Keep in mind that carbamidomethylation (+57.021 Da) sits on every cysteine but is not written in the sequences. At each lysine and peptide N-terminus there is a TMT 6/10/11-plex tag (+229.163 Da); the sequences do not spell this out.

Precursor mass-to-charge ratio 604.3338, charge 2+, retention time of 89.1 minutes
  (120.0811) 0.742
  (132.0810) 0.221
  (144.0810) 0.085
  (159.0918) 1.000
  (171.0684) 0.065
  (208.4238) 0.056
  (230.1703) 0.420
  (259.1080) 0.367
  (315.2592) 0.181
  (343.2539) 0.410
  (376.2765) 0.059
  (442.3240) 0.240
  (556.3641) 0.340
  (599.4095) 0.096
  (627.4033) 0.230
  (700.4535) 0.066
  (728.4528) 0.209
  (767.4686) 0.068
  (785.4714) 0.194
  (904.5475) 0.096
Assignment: IVNATGFWA [99%]
Chemical formula: C55[13C]4H87N12[15N]O14
Monoisotopic mass: 1206.6600 Da
Precursor mass error: -5.8 ppm
Bonds covered: 6 of 8
Taxon: Danio rerio
Specificity: one end was not made by the enzyme
Fragment ions:
  (120.0811) 0.742 immonium F
  (132.0810) 0.221 ?
  (144.0810) 0.085 ?
  (159.0918) 1.000 immonium W
  (171.0684) 0.065 ?
  (208.4238) 0.056 ?
  (230.1703) 0.420 cleaved tag
  (259.1080) 0.367 ?
  (315.2592) 0.181 a1
  (343.2539) 0.410 b1
  (376.2765) 0.059 ?
  (442.3240) 0.240 b2
  (556.3641) 0.340 b3
  (599.4095) 0.096 a4
  (627.4033) 0.230 b4
  (700.4535) 0.066 a5
  (728.4528) 0.209 b5
  (767.4686) 0.068 b6-18
  (785.4714) 0.194 b6
  (904.5475) 0.096 ?

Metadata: organism=Danio rerio. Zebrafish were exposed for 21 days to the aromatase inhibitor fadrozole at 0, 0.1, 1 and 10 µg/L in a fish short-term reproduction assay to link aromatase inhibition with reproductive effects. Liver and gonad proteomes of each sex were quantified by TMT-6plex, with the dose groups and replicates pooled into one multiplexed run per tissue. Conditions of this sample: material: liver; time: 21 days exposure. The protease used was trypsin. The measurements were made on Q Exactive.